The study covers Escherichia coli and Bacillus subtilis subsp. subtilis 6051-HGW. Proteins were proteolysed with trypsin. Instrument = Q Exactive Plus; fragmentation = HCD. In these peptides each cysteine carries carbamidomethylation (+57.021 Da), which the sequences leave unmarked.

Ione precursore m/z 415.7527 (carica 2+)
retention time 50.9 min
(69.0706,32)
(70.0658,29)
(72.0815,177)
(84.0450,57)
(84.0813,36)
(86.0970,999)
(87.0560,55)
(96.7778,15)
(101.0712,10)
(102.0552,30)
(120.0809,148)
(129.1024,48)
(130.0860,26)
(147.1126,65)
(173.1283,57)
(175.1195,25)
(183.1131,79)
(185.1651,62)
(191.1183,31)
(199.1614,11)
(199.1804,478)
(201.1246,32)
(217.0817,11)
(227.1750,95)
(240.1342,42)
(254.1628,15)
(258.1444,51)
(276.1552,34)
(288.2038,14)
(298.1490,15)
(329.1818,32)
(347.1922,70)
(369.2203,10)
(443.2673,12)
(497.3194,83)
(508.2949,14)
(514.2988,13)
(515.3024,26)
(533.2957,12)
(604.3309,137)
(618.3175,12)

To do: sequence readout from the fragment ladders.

Precursor neutral mass is 829.491 Da (m/z 415.7527, charge state 2+).

y ions: C-terminus first, starting mass water plus a proton (19.018):
y1 147.1126: +128.0948 = K
y2 276.1552: +129.0426 = E
y3 347.1922: +71.0370 = A
y5 533.2957: +186.1035 = a gap that fits S + V (order open)
y6 604.3309: +71.0352 = A
Beyond the last y ion, up to the whole peptide (MH+): 226.17 = perhaps L/I + L/I

Combined: [gap 226.17]A[gap 186.1035]AEK. These steps give only the mass of each gap.

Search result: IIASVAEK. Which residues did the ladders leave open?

226.17: II, 226.168 by calculation
186.1035: SV, 186.100 by calculation
The peptide's calculated mass is 829.491 Da.

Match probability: 0.99
Annotated peaks: 72.0815 = imm V, 84.0450 = imm E-H2O, 84.0813 = imm K-NH3, 86.0970 = imm L/I, 102.0552 = imm E, 129.1024 = y1-H2O, 130.0860 = y1-NH3, 147.1126 = y1, 199.1804 = a2, 227.1750 = b2, 258.1444 = y2-H2O, 276.1552 = y2, 329.1818 = y3-H2O, 347.1922 = y3, 533.2957 = y5, 604.3309 = y6